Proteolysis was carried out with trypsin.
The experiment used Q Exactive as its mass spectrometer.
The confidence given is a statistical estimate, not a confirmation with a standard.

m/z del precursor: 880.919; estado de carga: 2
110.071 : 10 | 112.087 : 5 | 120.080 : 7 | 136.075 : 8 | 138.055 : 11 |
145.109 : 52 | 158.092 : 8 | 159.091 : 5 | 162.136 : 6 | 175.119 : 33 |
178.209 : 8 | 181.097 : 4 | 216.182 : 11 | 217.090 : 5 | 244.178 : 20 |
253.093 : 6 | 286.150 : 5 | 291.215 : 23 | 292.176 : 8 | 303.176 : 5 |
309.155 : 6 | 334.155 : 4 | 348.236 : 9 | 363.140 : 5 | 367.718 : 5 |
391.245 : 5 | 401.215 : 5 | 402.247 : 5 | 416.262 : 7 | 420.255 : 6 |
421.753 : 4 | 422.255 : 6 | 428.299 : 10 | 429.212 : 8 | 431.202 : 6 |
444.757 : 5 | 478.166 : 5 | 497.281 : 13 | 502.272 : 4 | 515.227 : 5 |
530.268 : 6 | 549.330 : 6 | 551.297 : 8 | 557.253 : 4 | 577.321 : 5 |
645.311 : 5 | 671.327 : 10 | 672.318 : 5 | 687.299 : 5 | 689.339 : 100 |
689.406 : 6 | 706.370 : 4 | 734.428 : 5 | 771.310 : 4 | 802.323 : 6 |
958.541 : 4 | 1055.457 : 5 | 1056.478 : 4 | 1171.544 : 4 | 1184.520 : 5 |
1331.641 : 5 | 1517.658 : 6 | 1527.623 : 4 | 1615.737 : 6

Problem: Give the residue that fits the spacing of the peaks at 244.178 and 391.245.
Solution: A gap of 147.067 fits phenylalanine (F), residue mass 147.068.

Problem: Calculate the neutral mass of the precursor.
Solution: 1759.823 Da. Working: subtract the proton mass 1.00728 from the m/z, then multiply by 2.

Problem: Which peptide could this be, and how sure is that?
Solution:
1. [iTRAQ4plex]-VFWENHDPTQGMR (99%)

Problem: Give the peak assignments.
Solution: 110.071 -> immonium H, 112.087 -> immonium R-NH3, 120.080 -> immonium F, 145.109 -> intact tag, 158.092 -> y1-NH3, 159.091 -> immonium W, 175.119 -> y1, 216.182 -> a1, 244.178 -> b1, 253.093 -> int. HD, 334.155 -> int. FW, 391.245 -> b2, 515.227 -> int. PTQGM, 549.330 -> a3, 577.321 -> b3, 671.327 -> y6-H2O, 672.318 -> y6-NH3, 689.339 -> y6, 706.370 -> b4, 1055.457 -> y9, 1184.520 -> y10, 1517.658 -> y12